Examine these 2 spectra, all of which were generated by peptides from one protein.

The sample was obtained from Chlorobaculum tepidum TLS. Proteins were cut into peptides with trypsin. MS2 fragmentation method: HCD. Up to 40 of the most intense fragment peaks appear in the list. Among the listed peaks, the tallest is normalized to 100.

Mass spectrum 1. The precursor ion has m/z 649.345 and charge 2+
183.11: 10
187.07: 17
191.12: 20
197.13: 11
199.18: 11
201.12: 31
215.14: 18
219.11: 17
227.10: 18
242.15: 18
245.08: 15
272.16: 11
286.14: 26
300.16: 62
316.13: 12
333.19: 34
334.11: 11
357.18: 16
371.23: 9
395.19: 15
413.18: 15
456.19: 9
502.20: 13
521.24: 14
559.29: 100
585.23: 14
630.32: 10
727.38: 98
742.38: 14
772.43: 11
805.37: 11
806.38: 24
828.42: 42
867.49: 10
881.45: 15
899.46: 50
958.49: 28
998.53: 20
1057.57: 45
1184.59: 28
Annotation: 333.19 (y2 +WK); 559.29 (y4 +PE); 630.32 (y5 +A); 727.38 (y6 +P); 828.42 (y7 +T); 899.46 (y8 +A); 998.53 (y9 +V); 1184.59 (y11 +GE); 300.16 (b3 +IGE); 881.45 (y8-H2O); 272.16 (a3); 187.07 (int(GE)); 227.10 (int(PE)); 286.14 (int(GEV)); 316.13 (int(EW)); 357.18 (int(GEVA)); 395.19 (int(PAPE)); 413.18 (int(PEW))
Top candidate: IGEVATPAPEWK [99%]

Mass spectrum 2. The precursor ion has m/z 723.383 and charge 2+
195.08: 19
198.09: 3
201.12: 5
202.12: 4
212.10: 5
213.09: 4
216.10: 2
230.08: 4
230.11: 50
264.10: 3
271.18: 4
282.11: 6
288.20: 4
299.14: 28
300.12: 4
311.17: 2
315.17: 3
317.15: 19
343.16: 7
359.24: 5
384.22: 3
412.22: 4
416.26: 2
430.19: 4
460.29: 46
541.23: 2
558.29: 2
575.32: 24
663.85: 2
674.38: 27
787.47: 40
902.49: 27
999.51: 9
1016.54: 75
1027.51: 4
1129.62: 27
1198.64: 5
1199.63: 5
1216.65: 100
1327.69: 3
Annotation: 288.20 (y2 +LR); 359.24 (y3 +A); 460.29 (y4 +T); 575.32 (y5 +D); 674.38 (y6 +V); 787.47 (y7 +L); 902.49 (y8 +D); 1016.54 (y9 +N); 1129.62 (y10 +I); 1216.65 (y11 +S); 230.11 (b2 +TQ); 317.15 (b3 +S); 271.18 (y2-NH3); 558.29 (y5-NH3); 999.51 (y9-NH3); 1198.64 (y11-H2O); 1199.63 (y11-NH3); 1327.69 (y12-NH3); 663.85 (y12-H2O++); 212.10 (b2-H2O); 213.09 (b2-NH3); 299.14 (b3-H2O); 300.12 (b3-NH3); 412.22 (b4-H2O); 202.12 (a2); 198.09 (int(QS-H2O)); 201.12 (int(SI)); 216.10 (int(QS)); 230.08 (int(ND)); 315.17 (int(SIN)); 343.16 (int(IND)); 430.19 (int(SIND))
Top candidate: TQSINDLVDTALR [99%]

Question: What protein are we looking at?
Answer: Ferritin (ftn, Q8KBP5).

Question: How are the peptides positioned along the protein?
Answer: IGEVATPAPEWK (70-81), TQSINDLVDTALR (98-110).

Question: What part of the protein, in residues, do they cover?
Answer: The peptides cover 25 of the 203 residues, i.e. 12%.